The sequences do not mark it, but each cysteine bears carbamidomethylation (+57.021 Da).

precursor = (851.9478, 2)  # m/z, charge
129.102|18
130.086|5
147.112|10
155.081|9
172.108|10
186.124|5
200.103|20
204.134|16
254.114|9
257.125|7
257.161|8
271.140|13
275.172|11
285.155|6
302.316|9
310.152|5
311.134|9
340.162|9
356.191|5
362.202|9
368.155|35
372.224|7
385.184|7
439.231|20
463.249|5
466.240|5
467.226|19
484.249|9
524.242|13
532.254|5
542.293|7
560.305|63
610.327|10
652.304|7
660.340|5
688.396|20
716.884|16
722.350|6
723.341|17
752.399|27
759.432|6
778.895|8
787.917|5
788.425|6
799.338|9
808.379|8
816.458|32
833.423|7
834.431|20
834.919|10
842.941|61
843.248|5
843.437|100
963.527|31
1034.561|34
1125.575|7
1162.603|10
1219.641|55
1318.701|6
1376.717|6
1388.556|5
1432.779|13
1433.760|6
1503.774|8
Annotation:
* 147.112 = y1
* 204.134 = y2
* 275.172 = y3
* 362.202 = y4
* 463.249 = y5
* 560.305 = y6
* 688.396 = y7
* 759.432 = y8
* 816.458 = y9
* 963.527 = y10
* 1034.561 = y11
* 1162.603 = y12
* 1219.641 = y13
* 610.327 = y13 2+
* 1318.701 = y14
* 716.884 = y16 2+
* 1503.774 = y17
* 752.399 = y17 2+
* 787.917 = y18 2+
* 200.103 = b2
* 271.140 = b3
* 385.184 = b5
* 484.249 = b6
* 778.895 = b18 2+
* 129.102 = y1-H2O
* 130.086 = y1-NH3
* 186.124 = y2-H2O
* 257.161 = y3-H2O
* 542.293 = y6-H2O
* 254.114 = b3-NH3
* 310.152 = b4-H2O
* 311.134 = b4-NH3
* 368.155 = b5-NH3
* 466.240 = b6-H2O
* 467.226 = b6-NH3
* 524.242 = b7-NH3
* 652.304 = b8-NH3
* 722.350 = b9-H2O
* 723.341 = b9-NH3
* 1125.575 = b13-H2O
* 172.108 = a2
* 842.941 = precursor-H2O 2+
* 843.437 = precursor-NH3 2+
* 257.125 = GQA internal
* 285.155 = VGQ internal
* 356.191 = VGQA internal
* 788.425 = y18 2+ isotope
Candidate: QAAGGVGQAFGAKPTSAGK (99%)
Mods: none
Calculated monoisotopic mass: 1701.8798 Da
Cleavages seen: 17 of 18
Order not fixed by the main ion series: none

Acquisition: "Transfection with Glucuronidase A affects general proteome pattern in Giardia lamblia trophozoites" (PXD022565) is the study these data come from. The sample comes from Giardia duodenalis assemblage B. Sample conditions: strain: WBC6; material: trophozoites; genotype: wild type (untransfected); medium: modified TYI-S-33. The peptides result from digestion with trypsin. Instrument used: Q Exactive HF. Fragmentation used: HCD.